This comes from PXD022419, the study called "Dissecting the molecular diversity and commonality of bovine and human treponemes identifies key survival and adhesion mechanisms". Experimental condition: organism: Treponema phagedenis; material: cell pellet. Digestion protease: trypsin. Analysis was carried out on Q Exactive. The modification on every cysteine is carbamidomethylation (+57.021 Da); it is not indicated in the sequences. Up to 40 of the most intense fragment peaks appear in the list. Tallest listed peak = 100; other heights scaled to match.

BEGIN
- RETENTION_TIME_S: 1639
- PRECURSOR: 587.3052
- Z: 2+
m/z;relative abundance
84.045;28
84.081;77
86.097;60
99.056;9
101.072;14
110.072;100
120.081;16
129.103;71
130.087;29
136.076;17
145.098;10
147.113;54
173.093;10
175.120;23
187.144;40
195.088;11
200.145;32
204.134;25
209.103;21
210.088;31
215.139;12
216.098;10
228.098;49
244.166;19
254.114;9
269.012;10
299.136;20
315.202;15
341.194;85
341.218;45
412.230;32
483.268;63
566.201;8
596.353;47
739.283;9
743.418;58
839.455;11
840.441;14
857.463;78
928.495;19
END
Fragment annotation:
m/z 110.07: immonium H
m/z 341.19: y3
m/z 857.46: y8
m/z 84.08: immonium K-NH3
m/z 129.10: y1-H2O
m/z 483.27: y5
m/z 86.10: immonium L/I
m/z 743.42: y7
m/z 147.11: y1
m/z 228.10: b3-H2O
m/z 596.35: y6
m/z 412.23: y4
m/z 130.09: y1-NH3
m/z 204.13: y2
m/z 209.10: AH internal
m/z 299.14: b4-H2O
m/z 928.50: y9
m/z 120.08: immonium F
m/z 840.44: y8-NH3
m/z 195.09: HG internal
m/z 145.10: TA-CO internal
m/z 173.09: TA internal
Best hit: GSTANFLAAHGK
Probability correct: 99%
Could also be: nothing close
Elemental formula: C51H80N16O16
Monoisotopic mass: 1172.5938 Da
Explained intensity: 73%
Backbone bonds with an ion: 9 of 11
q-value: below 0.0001
Order not shown by the fragments: G1-T3